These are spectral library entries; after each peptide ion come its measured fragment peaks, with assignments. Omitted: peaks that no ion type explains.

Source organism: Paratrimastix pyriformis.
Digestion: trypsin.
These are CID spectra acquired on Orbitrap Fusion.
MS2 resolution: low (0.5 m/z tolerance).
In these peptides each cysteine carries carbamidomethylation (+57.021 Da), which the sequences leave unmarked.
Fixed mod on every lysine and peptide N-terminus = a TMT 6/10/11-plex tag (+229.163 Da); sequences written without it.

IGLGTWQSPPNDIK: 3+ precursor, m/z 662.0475
376.37 | 9 y1; 456.84 | 100 y6++; 489.34 | 5 y2; 493.39 | 3 b7++;
500.35 | 21 y7++; 527.86 | 10 b8-H2O++; 536.77 | 20 b8++; 564.23 | 3 y8++;
576.37 | 6 b9-H2O++; 604.26 | 3 y3; 671.45 | 5 b5; 672.38 | 1 b5 13C;
739.54 | 2 b12-H2O++; 795.92 | 3 b13-H2O++; 804.88 | 6 b13++; 815.62 | 9 y5;
857.48 | 3 b6; 912.68 | 18 y6; 985.75 | 14 b7; 999.60 | 5 y7;
1054.68 | 6 b8-H2O; 1055.59 | 2 b8-H2O 13C; 1072.63 | 31 b8; 1073.70 | 6 b8 13C
Est. probability: 0.99

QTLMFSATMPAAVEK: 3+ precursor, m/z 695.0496
376.30 | 19 y1; 377.25 | 5 y1 13C; 422.47 | 45 y6++; 487.76 | 7 y7++;
505.23 | 35 y2; 506.24 | 13 y2 13C; 546.52 | 67 b8-H2O++; 555.48 | 28 b8++;
604.30 | 22 y3; 605.26 | 8 y3 13C; 612.03 | 100 b9-H2O++; 620.77 | 13 b9++;
675.38 | 9 y4; 676.32 | 4 y4 13C; 686.25 | 5 b4-NH3; 731.33 | 4 b12-H2O++;
740.65 | 39 b12++; 790.31 | 50 b13++; 825.50 | 4 y6-H2O; 843.49 | 78 y6;
844.49 | 36 y6 13C; 850.48 | 5 b5; 1008.57 | 4 b7; 1109.58 | 5 b8;
1240.74 | 18 b9; 1241.79 | 15 b9 13C
Est. probability: 0.99

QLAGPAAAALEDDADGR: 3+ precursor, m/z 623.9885
232.18 | 7 y2; 347.24 | 9 y3; 384.25 | 12 b6++; 418.18 | 5 y4;
419.69 | 27 b7++; 455.28 | 61 b8++; 471.26 | 4 b2; 481.27 | 5 y9++;
490.80 | 100 b9++; 533.18 | 6 y5; 542.31 | 8 b3; 547.33 | 59 b10++;
611.95 | 45 b11++; 636.44 | 4 y13++; 648.26 | 28 y6; 649.36 | 4 y6 13C;
726.86 | 6 b13++; 759.27 | 11 y7-H2O; 762.29 | 12 b14++; 767.29 | 8 b6;
777.25 | 54 y7; 820.01 | 9 b15++; 838.55 | 7 b7; 872.32 | 4 y8-H2O;
890.34 | 22 y8; 909.57 | 8 b8; 961.38 | 7 y9; 980.50 | 8 b9
Est. probability: 0.99

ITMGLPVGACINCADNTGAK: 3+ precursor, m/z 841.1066
376.30 | 48 y1; 377.32 | 12 y1 13C; 447.34 | 14 y2; 499.99 | 16 b8++;
504.37 | 70 y3; 505.53 | 28 y3 13C; 575.24 | 9 b3; 587.38 | 9 y4-H2O;
590.35 | 12 y9++; 605.34 | 25 y4; 719.39 | 22 y5; 727.02 | 10 y11++;
745.45 | 100 b5; 791.23 | 30 y13++; 817.38 | 12 y6-NH3; 834.42 | 16 y6;
889.02 | 35 y15++; 905.36 | 17 y7; 941.53 | 30 b7; 1069.64 | 21 b9;
1162.59 | 11 y9-NH3; 1179.61 | 18 y9; 1180.59 | 17 y9 13C; 1342.84 | 11 b11
Est. probability: 0.99